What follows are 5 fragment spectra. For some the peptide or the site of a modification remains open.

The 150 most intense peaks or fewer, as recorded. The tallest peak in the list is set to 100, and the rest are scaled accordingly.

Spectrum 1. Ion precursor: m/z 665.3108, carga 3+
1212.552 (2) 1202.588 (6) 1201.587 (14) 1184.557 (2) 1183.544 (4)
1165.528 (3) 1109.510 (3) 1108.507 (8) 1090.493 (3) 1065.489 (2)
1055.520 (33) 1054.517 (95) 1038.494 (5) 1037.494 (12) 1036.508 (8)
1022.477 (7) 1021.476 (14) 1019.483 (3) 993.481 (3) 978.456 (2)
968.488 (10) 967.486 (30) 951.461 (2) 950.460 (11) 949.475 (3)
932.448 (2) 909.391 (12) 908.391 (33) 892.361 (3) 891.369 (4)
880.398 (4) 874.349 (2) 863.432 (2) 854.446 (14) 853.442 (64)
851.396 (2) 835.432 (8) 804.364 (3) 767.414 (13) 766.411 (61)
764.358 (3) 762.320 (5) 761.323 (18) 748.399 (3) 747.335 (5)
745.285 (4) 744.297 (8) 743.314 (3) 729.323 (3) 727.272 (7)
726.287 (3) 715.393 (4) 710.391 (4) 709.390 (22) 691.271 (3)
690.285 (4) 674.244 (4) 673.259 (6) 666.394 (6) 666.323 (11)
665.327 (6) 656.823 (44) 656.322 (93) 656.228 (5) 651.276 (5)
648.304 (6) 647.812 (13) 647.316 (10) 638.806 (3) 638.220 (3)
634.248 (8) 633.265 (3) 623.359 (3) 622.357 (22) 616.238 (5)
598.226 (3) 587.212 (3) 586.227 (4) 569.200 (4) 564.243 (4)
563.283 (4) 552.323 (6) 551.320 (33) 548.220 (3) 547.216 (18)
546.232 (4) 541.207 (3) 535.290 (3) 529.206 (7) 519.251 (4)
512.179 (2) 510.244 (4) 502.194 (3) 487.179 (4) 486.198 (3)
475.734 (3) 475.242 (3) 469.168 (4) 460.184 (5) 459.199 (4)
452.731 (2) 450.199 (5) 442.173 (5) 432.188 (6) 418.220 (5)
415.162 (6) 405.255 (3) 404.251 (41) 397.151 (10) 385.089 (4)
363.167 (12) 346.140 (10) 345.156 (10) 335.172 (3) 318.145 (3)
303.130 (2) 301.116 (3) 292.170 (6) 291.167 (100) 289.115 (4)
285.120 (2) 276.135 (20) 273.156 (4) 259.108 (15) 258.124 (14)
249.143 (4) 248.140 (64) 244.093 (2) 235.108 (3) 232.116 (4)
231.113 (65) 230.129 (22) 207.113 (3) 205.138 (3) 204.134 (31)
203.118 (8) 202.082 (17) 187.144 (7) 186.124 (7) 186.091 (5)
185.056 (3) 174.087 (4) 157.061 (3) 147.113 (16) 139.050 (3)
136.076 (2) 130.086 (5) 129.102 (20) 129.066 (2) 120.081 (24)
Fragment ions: -
Plausible peptides: unidentified

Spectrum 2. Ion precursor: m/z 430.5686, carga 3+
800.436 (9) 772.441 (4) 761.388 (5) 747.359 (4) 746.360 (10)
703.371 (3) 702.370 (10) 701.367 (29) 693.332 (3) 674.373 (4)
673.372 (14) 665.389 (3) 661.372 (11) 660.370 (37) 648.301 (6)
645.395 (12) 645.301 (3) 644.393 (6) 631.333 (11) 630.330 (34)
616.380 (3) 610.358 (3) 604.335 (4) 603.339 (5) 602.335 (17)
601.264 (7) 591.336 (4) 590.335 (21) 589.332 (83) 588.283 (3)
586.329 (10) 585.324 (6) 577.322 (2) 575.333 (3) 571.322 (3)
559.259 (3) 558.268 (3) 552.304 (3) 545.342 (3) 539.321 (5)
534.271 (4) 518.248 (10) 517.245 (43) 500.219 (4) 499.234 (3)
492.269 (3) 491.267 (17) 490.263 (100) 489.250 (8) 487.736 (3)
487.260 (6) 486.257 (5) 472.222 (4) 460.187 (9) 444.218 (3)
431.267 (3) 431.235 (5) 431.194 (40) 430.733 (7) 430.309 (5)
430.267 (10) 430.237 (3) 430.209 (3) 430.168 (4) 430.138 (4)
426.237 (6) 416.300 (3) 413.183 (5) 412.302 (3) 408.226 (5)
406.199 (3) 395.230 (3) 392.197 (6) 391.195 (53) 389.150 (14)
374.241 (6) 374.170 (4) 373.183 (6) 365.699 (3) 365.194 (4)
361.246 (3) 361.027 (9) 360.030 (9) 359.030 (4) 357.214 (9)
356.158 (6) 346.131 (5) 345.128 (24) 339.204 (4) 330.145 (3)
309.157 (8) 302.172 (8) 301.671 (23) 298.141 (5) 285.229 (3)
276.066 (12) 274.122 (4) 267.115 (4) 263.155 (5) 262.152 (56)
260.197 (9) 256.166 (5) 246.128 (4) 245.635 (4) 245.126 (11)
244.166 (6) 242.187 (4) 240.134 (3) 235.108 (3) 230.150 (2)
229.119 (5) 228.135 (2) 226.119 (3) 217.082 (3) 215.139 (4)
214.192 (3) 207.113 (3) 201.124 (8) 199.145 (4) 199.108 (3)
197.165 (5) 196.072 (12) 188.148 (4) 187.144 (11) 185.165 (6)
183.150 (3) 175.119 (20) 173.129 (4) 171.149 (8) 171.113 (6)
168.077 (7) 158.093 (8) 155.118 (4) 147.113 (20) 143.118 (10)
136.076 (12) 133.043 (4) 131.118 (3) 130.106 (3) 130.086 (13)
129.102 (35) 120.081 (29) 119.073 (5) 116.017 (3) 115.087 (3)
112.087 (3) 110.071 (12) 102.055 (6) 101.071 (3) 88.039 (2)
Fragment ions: y4+ 490.26; y5+ 589.33; y2+ 262.15; y3+ 391.20; b4+ 517.25; y6+ 660.37; b5+ 630.33; b6+ 701.37; y5+ M+1 590.34; y1+ 175.12; y4+ M+1 491.27; a5+ 602.34; int IDC[+57.0215] 389.15; a6+ 673.37; int DC[+57.0215] 276.07; y6+ M+1 661.37; y2-NH3+ 245.13; b5+ M+1 631.33; int AV-CO 143.12; b4+ M+1 518.25; b6+ M+1 702.37; b7+ 800.44; int DC[+57.0215]IA 460.19; b3+ 357.21; y1-NH3+ 158.09; int ID-CO 201.12; a4+ 489.25; int VV-CO 171.15; E immonium 102.06; int AV 171.11; y3+ M+1 392.20; y3-H2O+ 373.18; int ID 229.12; y2+ M+1 263.16; a5+ M+1 603.34; y3-NH3+ 374.17; y5+ M+2 591.34; int VV 199.15; y4++ 245.64; int C[+57.0215]I-CO 246.13; int C[+57.0215]I 274.12; b2+ 242.19; a5+ M+2 604.34; C(cam) immonium 133.04; a6+ M+1 674.37; a7+ 772.44; b4-NH3+ 500.22; b3-H2O+ 339.20; b6+ M+2 703.37; y5-H2O+ 571.32; R-NH3 immonium 112.09; int ES 217.08; y4+ M+2 492.27; b4-H2O+ 499.23; a2+ 214.19; D immonium 88.04
Plausible peptides:
#1 KIDC[+57.0215]IAVVESR | very high, 99%

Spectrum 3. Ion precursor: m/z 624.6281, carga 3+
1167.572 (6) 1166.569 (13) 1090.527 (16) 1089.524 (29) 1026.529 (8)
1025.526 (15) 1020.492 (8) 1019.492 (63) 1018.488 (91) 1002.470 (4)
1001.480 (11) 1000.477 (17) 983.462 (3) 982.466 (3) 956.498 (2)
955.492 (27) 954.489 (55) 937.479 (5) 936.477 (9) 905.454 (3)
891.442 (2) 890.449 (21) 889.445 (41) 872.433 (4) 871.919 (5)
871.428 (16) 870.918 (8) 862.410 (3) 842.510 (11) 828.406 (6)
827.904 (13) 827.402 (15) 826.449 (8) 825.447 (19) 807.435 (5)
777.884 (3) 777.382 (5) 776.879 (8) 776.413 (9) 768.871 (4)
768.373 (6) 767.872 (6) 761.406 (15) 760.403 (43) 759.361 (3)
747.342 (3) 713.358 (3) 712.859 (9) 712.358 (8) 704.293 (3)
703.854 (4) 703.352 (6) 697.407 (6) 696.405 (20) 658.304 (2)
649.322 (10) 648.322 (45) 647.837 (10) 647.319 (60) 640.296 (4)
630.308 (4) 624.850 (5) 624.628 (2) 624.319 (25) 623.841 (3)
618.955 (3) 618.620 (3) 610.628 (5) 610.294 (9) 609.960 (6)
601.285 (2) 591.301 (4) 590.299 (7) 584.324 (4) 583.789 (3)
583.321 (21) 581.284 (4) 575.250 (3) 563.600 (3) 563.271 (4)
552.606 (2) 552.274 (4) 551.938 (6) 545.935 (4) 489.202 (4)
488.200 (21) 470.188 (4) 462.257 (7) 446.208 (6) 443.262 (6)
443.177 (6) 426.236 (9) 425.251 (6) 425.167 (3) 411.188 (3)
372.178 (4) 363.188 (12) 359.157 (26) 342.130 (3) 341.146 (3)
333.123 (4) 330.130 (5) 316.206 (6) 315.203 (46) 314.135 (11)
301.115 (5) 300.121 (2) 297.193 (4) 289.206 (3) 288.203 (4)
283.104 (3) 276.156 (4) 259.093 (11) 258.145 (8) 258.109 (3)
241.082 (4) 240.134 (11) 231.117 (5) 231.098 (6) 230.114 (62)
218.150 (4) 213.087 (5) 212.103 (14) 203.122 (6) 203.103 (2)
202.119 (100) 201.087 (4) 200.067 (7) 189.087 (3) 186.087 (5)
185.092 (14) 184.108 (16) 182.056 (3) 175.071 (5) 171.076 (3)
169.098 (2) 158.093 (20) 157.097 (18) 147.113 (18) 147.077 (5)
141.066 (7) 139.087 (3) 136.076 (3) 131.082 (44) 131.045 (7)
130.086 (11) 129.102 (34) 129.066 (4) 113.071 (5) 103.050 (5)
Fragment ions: -
Plausible peptides: no confident match

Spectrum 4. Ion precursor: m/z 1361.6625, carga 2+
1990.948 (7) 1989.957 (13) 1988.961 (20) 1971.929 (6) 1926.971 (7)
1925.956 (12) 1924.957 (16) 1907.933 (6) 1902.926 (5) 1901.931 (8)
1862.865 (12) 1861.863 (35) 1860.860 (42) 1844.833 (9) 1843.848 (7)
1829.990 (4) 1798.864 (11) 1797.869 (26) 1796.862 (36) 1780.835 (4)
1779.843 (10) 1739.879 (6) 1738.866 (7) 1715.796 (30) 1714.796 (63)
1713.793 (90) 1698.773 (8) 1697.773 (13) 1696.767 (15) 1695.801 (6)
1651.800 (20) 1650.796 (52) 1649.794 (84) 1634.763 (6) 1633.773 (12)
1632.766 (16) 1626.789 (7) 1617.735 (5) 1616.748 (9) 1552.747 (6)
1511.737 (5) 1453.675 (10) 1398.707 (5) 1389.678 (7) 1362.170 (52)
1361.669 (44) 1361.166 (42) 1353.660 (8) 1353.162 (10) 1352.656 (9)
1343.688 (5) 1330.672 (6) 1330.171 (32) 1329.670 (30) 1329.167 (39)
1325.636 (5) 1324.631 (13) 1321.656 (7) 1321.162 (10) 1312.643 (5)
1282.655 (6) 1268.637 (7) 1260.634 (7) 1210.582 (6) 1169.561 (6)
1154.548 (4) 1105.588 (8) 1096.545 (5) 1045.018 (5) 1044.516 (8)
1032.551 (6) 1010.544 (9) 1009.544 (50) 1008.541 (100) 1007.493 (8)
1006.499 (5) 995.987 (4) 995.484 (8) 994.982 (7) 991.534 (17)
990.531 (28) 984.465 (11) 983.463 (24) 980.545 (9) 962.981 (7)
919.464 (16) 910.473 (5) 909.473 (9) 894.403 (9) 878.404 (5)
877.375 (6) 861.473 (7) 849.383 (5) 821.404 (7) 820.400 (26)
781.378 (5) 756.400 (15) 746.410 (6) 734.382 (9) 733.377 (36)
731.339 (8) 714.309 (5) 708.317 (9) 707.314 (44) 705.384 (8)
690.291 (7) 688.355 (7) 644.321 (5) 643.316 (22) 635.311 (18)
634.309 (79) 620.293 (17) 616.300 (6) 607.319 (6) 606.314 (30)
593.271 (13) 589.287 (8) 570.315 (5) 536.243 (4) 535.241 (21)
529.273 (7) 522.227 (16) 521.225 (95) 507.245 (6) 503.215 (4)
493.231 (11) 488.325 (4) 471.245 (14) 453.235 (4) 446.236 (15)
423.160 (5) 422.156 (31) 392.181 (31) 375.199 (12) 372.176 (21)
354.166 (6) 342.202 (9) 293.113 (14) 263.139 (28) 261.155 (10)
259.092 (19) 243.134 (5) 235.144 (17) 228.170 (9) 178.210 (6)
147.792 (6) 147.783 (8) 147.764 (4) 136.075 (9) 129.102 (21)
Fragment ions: b8+ 1008.54; b4+ 521.23; y14+ 1713.79; y14-CH4SO+ 1649.79; b5+ 634.31; y14+ M+1 1714.80; y14-CH4SO+ M+1 1650.80; precursor++ M+2 1362.17; b8+ M+1 1009.54; y6+ 707.31; precursor++ M+1 1361.67; precursor++ 1361.17; y15+ 1860.86; precursor-CH4SO++ 1329.17; y15-CH4SO+ 1796.86; b6+ 733.38; y15+ M+1 1861.86; precursor-CH4SO++ M+2 1330.17; b3+ 392.18; int YEE 422.16; precursor-CH4SO++ M+1 1329.67; a5+ 606.31; y14+ M+2 1715.80; b8-H2O+ 990.53; b2+ 263.14; y7+ 820.40; y15-CH4SO+ M+1 1797.87; y8+ 983.46; y6-CH4SO+ 643.32; int YEEI 535.24; int EEI 372.18; y1-H2O+ 129.10; y14-CH4SO+ M+2 1651.80; y16+ 1988.96; int EE 259.09; b5+ M+1 635.31; a2+ 235.14; b8-H2O+ M+1 991.53; b4+ M+1 522.23; y8-CH4SO+ 919.46; y16-CH4SO+ 1924.96; y7-CH4SO+ 756.40; y4+ 446.24; y14-NH3+ 1696.77; int YE 293.11; int EEIV 471.25; y16+ M+1 1989.96; y11+ 1324.63; y5+ 593.27; y14-NH3+ M+1 1697.77; y16-CH4SO+ M+1 1925.96; y15+ M+2 1862.87; y3+ 375.20; y15-CH4SO+ M+2 1798.86; y8+ M+1 984.47; a4+ 493.23; y12+ 1453.68; precursor-NH3++ M+1 1353.16; y2+ 261.16; Y immonium 136.08; y6+ M+1 708.32; precursor-NH3++ 1352.66; b6+ M+1 734.38; b8+ M+2 1010.54; y13+ 1616.75; y15-NH3+ M+1 1844.83; int VK 228.17; a8+ 980.55; int EIV 342.20; b9+ 1105.59; y16++ M+1 995.48; y14-NH3+ M+2 1698.77; b15+ 1901.93; precursor-NH3++ M+2 1353.66; y17++ 1044.52; a6+ 705.38; int PYENNL 731.34; b14+ 1738.87; y16-CH4SO++ 962.98; y15-NH3+ 1843.85; y16++ 994.98; y6-NH3+ 690.29; b7+ 861.47; y11-CH4SO+ 1260.63; y7+ M+1 821.40; y16-CH4SO+ M+2 1926.97; y12-CH4SO+ 1389.68; y16+ M+2 1990.95; y5-CH4SO+ 529.27; b5-H2O+ 616.30; y10+ 1210.58; y13-CH4SO+ 1552.75; int EEI-H2O 354.17; a5+ M+1 607.32; precursor-CH4SO++ M+3 1330.67; y16-NH3+ 1971.93; b14+ M+1 1739.88; y9-CH4SO+ 1032.55; y9+ 1096.55; y11+ M+1 1325.64; b12+ 1511.74; y6-CH4SO+ M+1 644.32; y17++ M+1 1045.02; b15+ M+1 1902.93; int EI 243.13; int YEE M+1 423.16; y13+ M+1 1617.74; int IVKF 488.33; b4-H2O+ 503.22; y16++ M+2 995.99; int YEEI M+1 536.24
Plausible peptides:
#1 VYEEIVKFPYENNLYINM[+15.9949]ANNK isolated at M+1 | very high, 99%

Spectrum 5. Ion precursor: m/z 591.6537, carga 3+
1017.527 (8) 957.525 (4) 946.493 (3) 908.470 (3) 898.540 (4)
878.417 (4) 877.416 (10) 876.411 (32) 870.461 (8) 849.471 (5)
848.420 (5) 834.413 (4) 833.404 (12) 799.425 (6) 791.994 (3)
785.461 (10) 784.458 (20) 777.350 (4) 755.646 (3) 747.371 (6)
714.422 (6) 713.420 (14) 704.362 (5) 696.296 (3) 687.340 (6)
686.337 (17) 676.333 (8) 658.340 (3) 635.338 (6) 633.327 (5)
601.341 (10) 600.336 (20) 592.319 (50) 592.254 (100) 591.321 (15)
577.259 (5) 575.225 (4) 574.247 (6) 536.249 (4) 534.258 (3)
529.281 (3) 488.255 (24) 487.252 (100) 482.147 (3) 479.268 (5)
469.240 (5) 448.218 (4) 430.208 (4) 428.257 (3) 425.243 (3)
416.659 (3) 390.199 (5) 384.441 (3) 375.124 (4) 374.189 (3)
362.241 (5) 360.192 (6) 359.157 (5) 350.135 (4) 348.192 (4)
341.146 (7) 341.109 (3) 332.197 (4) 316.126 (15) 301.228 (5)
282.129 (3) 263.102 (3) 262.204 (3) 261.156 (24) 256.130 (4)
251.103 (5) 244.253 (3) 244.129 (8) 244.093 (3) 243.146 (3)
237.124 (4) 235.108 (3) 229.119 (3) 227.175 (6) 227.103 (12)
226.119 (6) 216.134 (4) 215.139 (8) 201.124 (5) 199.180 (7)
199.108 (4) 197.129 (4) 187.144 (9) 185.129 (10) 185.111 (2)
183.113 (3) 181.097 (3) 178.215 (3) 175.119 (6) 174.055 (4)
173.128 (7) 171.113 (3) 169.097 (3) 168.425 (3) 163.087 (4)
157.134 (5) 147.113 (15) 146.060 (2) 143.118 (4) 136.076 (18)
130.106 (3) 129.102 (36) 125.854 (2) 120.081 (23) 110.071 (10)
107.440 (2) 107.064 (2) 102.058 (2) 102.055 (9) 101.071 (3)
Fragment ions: y4+ 487.25; y1-H2O+ 129.10; y4+ M+1 488.26; y2+ 261.16; F immonium 120.08; y7+ 784.46; y5+ 600.34; precursor+++ 591.32; y1+ 147.11; y6+ 713.42; y7+ M+1 785.46; y5+ M+1 601.34; E immonium 102.06; y4++ 244.13; int PEN 341.15; y6+ M+1 714.42; y3+ 390.20; y4-H2O+ 469.24; y2-H2O+ 243.15; y1-H2O+ M+1 130.11
Plausible peptides:
#1 [+42.0106]-FKEEVAEIALIPENK isolated at M+1 | very high, 99%

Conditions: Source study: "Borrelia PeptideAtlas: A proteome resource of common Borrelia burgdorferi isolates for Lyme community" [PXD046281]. Species of origin: Borreliella burgdorferi. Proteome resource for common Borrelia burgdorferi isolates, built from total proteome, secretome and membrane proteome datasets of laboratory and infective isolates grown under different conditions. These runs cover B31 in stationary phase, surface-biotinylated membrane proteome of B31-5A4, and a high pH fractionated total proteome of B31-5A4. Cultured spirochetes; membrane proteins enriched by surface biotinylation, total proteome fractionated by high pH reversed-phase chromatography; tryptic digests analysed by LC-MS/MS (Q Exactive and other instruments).